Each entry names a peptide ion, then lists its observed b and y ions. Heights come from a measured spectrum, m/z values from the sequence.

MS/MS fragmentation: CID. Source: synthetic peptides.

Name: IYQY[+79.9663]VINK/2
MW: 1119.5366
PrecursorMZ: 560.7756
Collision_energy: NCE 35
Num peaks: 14
261.156 8 y2
277.155 31 b2
374.240 6 y3
405.213 12 b3
422.702 26 y6++
473.308 6 y4
504.234 39 y7++
648.243 5 b4
716.338 41 y5
747.311 9 b5
844.396 100 y6
860.395 12 b6
974.438 7 b7
1007.460 8 y7

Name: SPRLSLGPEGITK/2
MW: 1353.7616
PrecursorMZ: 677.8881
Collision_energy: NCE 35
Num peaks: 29
248.160 35 y2
327.700 2 b6++
341.193 11 b3
361.245 7 y3
404.737 1 b8++
418.266 53 y4
451.253 2 y9++
454.277 14 b4
469.259 4 b9++
497.769 21 b10++
541.309 13 b5
547.309 5 y5
554.311 10 b11++
585.846 16 y11++
604.835 29 b12++
634.372 12 y12++
644.361 21 y6
654.393 44 b6
701.383 27 y7
711.415 30 b7
808.468 4 b8
814.467 11 y8
901.499 14 y9
937.510 75 b9
994.532 45 b10
1014.583 20 y10
1107.616 100 b11
1170.684 2 y11
1208.663 30 b12

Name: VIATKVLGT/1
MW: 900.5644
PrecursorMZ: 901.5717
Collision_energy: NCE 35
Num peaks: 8
385.245 8 b4
513.340 26 b5
517.334 3 y5
612.408 61 b6
618.382 8 y6
689.419 7 y7
725.492 100 b7
782.513 54 b8

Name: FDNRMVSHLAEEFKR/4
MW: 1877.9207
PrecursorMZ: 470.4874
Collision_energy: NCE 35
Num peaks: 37
175.119 10 y1
225.645 50 y3++
263.103 6 b2
290.166 6 y4++
303.214 12 y2
343.854 23 y8+++
354.687 6 y5++
367.515 4 b9+++
372.865 8 y9+++
377.146 4 b3
382.181 6 b6++
390.206 21 y6++
391.194 6 b10+++
425.697 4 b7++
434.208 4 b11+++
446.748 27 y7++
450.282 10 y3
477.222 4 b12+++
494.227 15 b8++
501.601 4 y12+++
515.277 33 y8++
533.247 12 b4
539.616 100 y13+++
550.769 17 b9++
558.793 35 y9++
577.958 94 y14+++
579.325 10 y4
586.287 10 b10++
608.328 10 y10++
650.809 27 b11++
664.287 8 b5
708.367 10 y5
715.330 52 b12++
763.356 8 b6
779.405 15 y6
850.388 6 b7
892.489 8 y7

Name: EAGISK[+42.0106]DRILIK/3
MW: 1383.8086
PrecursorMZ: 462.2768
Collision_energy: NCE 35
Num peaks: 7
373.281 1 y3
379.250 4 y6++
450.233 5 b8++
464.303 1 y7++
507.819 100 y8++
564.361 1 y9++
592.872 5 y10++

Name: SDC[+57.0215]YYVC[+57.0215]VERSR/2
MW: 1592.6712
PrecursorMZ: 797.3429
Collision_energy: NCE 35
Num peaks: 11
262.151 2 y2
363.097 2 b3
418.252 5 y3
534.766 2 y8++
616.298 2 y9++
689.224 3 b5
696.313 100 y10++
753.827 2 y11++
788.292 12 b6
905.462 1 y7
1419.567 1 b11

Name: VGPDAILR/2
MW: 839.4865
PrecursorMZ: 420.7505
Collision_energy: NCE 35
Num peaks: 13
157.097 3 b2
175.119 2 y1
288.203 2 y2
342.706 100 y6++
369.177 2 b4
371.216 12 y7++
401.287 6 y3
440.214 1 b5
472.324 5 y4
553.298 2 b6
587.351 3 y5
684.404 6 y6
741.425 7 y7

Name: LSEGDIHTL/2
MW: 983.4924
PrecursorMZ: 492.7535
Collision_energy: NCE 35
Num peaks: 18
201.123 24 b2
233.150 17 y2
330.166 4 b3
370.208 15 y3
376.682 1 b7++
387.187 4 b4
392.695 7 y7++
427.206 47 b8++
436.211 22 y8++
483.293 100 y4
502.214 7 b5
598.320 6 y5
615.298 3 b6
655.341 36 y6
752.357 4 b7
784.384 60 y7
853.405 12 b8
871.416 19 y8